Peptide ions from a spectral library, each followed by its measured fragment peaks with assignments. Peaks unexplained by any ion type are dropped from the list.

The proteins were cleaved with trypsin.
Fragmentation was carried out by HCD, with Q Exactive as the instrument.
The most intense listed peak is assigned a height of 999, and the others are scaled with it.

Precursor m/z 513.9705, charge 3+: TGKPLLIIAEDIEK
129.101 <99> <y1-H2O>
130.086 <36> <y1-NH3>
147.112 <70> <y1>
157.133 <48> <IA-CO internal>
159.075 <23> <b2>
173.091 <31> <AE-CO internal>
183.148 <127> <PL-CO internal>
185.128 <65> <IA internal>
199.179 <86> <LL-CO internal>
201.086 <29> <AE internal>
211.143 <117> <PL internal>
227.174 <39> <LL internal>
245.075 <28> <ED internal>
258.143 <79> <y2-H2O>
276.154 <122> <y2>
287.169 <43> <b3>
305.699 <43> <b6 2+>
316.111 <118> <AED internal>
324.226 <155> <PLL internal>
358.159 <36> <EDI internal>
362.240 <38> <b7 2+>
389.237 <110> <y3>
409.216 <43> <y7 2+>
429.195 <98> <IAED internal>
437.311 <87> <PLLI internal>
452.320 <43> <KPLL internal>
497.305 <116> <b5>
504.263 <165> <y4>
582.390 <31> <a6>
592.377 <35> <b6-H2O>
610.388 <999> <b6>
615.292 <36> <y5-H2O>
633.305 <336> <y5>
695.477 <23> <a7>
704.341 <996> <y6>
705.459 <28> <b7-H2O>
723.471 <698> <b7>
817.425 <649> <y7>
836.559 <45> <b8>
930.514 <85> <y8>
Estimated probability: 0.99